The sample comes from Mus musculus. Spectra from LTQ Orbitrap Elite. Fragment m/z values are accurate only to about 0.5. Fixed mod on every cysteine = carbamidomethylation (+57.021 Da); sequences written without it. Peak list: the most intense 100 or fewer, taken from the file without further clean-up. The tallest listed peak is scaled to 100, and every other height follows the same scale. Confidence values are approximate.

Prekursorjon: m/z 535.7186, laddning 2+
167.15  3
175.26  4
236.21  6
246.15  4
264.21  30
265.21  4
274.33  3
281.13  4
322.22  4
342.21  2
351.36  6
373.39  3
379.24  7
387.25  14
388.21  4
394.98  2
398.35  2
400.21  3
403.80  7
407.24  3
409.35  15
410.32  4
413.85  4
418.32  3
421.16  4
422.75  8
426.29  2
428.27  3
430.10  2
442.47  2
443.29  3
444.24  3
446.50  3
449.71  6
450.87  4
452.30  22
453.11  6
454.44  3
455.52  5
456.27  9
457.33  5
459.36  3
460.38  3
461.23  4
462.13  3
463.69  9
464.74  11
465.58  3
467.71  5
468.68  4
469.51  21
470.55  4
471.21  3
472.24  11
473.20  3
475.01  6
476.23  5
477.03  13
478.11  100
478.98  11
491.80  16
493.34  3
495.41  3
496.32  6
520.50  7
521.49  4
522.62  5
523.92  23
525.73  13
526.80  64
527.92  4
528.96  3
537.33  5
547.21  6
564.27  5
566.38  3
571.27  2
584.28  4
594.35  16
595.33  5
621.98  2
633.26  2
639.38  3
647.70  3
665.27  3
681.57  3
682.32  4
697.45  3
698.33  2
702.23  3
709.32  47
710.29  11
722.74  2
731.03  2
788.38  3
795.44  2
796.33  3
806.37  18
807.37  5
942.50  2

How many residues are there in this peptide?
Residue count: 9.

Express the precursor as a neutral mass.
1069.423 Da, from (m/z − 1.00728) × 2.

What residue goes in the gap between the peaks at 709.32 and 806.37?
The gap equals 97.05 and corresponds to proline (P), which has a residue mass of 97.05.

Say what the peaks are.
y2: 322.22
y3: 409.35
y5: 594.35
y6: 709.32
y7: 806.37
y8 2+: 452.30
b4: 477.03
y7-H2O: 788.38
b2-H3PO4: 167.15
b3-H3PO4: 264.21
b4-H3PO4: 379.24
b6-H3PO4: 564.27
precursor-H2O 2+: 526.80
y3 isotope: 410.32
y5 isotope: 595.33
y6 isotope: 710.29
y7 isotope: 807.37

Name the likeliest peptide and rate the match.
S(ph)PPDGQSFR
Confidence: 0.99

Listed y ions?
y2, y3, y5, y6, y7 and y8.

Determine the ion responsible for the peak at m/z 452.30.
m/z 452.30 is due to y8 2+, that is, the last 8 residues (PPDGQSFR), charge 2+.

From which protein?
SH3 domain-binding protein 2 (Sh3bp2, Q06649), residues 414 to 422.